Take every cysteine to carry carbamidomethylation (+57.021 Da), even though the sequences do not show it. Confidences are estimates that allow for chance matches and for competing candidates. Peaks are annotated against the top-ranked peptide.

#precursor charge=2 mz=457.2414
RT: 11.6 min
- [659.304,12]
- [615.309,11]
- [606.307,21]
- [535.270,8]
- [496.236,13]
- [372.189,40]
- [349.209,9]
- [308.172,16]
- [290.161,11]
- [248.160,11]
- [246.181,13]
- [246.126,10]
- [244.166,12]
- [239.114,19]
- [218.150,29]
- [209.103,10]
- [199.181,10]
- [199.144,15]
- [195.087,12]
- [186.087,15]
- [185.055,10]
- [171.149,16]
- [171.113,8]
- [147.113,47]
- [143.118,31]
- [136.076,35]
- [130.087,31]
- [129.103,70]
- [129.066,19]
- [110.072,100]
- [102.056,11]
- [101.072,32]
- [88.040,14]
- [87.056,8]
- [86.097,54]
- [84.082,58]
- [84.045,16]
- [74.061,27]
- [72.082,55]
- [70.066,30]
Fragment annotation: 147.113: y1+ +K | 248.160: y2+ +T | 349.209: y3+ +T | 535.270: y5+ +GE | 606.307: y6+ +A | 372.189: y7++ +H | 171.113: b2+ +GI | 308.172: b3+ +H | 129.103: y1-H2O+ | 130.087: y1-NH3+ | 290.161: b3-H2O+ | 143.118: a2+ | 101.072: int AG-CO | 129.066: int AG | 209.103: int HA | 74.061: imm(T) | 84.045: imm(E-H2O) | 84.082: imm(K-NH3) | 86.097: imm(L/I) | 102.056: imm(E) | 110.072: imm(H)
Best hit: GIHAGETTK
Chance of being right: 99%
Modifications: none | Formula: C38H64N12O14 | Calculated mass: 912.4665 Da | Mass error: +1.9 ppm | Bonds covered: 6 of 8 | Observed mass: 912.468 Da | Peptide ends: one end was not made by the enzyme

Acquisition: Digestion protease: trypsin. MS2 fragmentation method: HCD.